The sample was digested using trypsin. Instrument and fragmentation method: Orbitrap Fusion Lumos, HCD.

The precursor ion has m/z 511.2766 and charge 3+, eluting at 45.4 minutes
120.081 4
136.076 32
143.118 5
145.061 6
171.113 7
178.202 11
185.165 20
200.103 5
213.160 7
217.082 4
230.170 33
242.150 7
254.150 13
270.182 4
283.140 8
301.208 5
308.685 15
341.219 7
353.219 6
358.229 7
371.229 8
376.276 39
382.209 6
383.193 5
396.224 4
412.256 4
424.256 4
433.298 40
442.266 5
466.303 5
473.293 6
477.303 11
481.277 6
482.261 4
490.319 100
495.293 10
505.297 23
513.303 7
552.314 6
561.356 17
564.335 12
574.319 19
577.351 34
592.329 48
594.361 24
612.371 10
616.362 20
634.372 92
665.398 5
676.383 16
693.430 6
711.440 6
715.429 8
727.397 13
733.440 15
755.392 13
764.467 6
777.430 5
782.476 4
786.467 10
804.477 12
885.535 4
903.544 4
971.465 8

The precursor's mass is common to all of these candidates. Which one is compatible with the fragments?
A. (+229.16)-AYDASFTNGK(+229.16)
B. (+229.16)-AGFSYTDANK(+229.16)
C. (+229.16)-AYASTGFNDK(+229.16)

Select B ((+229.16)-AGFSYTDANK(+229.16)). Totals of matched b and y ions: 3 for A, 11 for B and 2 for C.

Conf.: almost certain
Fragment ions:
y1: 376.276
y2: 490.319
y3: 561.356
y4: 676.383
y5: 777.430
b1: 301.208
b2: 358.229
b3: 505.297
b4: 592.329
b5: 755.392
b7: 971.465
y2-NH3: 473.293
b4-H2O: 574.319
a3: 477.303
a4: 564.335
a5: 727.397
Imm-F: 120.081
Imm-Y: 136.076
whole tag: 230.170